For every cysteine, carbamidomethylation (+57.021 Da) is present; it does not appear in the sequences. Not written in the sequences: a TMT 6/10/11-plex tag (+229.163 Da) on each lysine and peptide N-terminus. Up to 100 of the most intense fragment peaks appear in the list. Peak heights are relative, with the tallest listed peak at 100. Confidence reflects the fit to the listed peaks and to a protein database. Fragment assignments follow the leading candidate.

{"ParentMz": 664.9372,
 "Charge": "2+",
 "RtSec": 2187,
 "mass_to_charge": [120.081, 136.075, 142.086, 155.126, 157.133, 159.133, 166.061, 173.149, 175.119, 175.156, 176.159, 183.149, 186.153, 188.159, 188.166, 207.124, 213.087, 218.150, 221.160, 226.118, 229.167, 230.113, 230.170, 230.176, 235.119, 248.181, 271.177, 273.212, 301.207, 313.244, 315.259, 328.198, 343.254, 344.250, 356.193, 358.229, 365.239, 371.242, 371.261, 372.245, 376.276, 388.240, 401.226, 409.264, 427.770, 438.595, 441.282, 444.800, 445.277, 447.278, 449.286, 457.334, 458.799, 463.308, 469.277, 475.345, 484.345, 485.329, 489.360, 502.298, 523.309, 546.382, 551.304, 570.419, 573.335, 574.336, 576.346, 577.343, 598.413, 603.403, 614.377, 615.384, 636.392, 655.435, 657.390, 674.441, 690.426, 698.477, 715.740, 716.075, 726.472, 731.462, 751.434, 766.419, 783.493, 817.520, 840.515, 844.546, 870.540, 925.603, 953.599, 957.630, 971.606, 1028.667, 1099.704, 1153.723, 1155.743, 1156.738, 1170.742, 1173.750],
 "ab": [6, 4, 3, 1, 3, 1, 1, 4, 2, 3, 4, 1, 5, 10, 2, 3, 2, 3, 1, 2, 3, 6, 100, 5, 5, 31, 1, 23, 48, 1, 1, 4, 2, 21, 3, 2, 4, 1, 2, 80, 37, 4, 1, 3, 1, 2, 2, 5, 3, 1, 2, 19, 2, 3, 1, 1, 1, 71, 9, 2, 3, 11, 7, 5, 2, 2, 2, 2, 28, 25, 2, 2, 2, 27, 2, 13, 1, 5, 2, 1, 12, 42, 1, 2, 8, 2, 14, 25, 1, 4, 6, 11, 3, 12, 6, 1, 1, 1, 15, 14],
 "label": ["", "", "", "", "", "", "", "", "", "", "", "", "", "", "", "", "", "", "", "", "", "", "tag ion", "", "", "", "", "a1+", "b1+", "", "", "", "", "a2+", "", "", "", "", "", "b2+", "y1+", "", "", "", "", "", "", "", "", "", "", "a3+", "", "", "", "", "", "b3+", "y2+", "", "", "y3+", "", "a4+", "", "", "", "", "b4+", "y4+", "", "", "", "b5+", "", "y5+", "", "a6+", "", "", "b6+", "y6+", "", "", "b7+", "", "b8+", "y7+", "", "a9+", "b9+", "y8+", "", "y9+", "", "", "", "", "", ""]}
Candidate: AALLGAGGLK - 0.99
Calculated monoisotopic mass: 1327.8593 Da
Error: +0.4 ppm
Matched intensity: 73%
Bonds covered: 9 of 9
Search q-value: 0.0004
Protein match: Death-associated protein kinase 3 (Dapk3, O88764)
Observed mass: 1327.860 Da
Residues whose order the peaks leave open: none

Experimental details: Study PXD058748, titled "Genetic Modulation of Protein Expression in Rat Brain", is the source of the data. The specimen is from Rattus norvegicus. The sample: material: whole brain. Proteolysis: trypsin. The mass spectrometer used was Orbitrap Fusion, with HCD as the fragmentation method.